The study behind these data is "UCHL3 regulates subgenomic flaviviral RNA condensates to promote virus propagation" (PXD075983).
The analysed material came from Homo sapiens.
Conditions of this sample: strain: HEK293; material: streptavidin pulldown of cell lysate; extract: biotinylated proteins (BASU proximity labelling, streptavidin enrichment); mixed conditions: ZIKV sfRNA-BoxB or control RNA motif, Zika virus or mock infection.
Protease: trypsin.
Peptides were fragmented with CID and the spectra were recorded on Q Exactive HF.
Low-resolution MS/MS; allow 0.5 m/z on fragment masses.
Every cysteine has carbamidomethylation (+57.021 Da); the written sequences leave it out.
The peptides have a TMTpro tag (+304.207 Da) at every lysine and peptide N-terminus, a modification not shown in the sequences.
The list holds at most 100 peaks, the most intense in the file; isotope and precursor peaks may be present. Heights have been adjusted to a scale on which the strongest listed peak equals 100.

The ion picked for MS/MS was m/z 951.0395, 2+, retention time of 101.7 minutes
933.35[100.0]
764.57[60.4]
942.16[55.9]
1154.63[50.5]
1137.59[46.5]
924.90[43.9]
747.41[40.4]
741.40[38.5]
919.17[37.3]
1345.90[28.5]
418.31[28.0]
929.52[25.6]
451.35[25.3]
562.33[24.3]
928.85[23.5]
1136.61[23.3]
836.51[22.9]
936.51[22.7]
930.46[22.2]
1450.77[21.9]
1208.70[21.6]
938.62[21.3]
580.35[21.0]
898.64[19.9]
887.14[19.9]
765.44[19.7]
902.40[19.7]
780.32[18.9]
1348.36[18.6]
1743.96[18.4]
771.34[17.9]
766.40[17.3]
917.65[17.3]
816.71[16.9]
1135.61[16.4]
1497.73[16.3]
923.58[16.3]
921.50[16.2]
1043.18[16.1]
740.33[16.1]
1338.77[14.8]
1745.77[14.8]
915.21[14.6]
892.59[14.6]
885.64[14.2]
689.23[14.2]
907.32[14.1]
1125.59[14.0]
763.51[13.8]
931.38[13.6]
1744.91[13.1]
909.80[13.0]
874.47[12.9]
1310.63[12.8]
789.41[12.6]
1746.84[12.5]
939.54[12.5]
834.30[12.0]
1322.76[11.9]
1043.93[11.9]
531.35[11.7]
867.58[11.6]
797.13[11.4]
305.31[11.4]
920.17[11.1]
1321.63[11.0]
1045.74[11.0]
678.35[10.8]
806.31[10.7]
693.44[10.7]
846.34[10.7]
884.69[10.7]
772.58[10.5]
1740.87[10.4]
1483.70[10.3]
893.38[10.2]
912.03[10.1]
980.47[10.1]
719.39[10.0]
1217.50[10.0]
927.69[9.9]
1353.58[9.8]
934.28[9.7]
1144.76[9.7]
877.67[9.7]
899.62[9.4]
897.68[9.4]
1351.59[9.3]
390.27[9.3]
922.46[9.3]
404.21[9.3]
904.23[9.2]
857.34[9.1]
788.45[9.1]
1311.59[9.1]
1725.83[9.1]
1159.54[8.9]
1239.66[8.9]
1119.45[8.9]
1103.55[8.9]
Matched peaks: [(390.27, "a1"), (418.31, "b1"), (451.35, "y1"), (531.35, "b2"), (562.33, "y2-H2O"), (580.35, "y2"), (693.44, "y3"), (719.39, "a4"), (747.41, "b4"), (764.57, "y4"), (765.44, "y4+i"), (921.50, "b6"), (922.46, "b6+i"), (942.16, "parent-H2O^2"), (980.47, "y6"), (1136.61, "y8-H2O"), (1137.59, "b8"), (1154.63, "y8"), (1208.70, "b9"), (1321.63, "b10"), (1450.77, "b11"), (1483.70, "y11")]
Peptide call: LLTDSSTDALEK
Reliability: 99%
Other possibilities: none
PTMs: only the fixed ones
Elemental formula: C70[13C]14H143N15[15N]4O29
Bond coverage: 8 of 11
From protein: Probable helicase senataxin (SETX, Q7Z333)
Protein positions: 746-757
Taxon: Homo sapiens
Order not shown by the fragments: T3-D4, T7-D8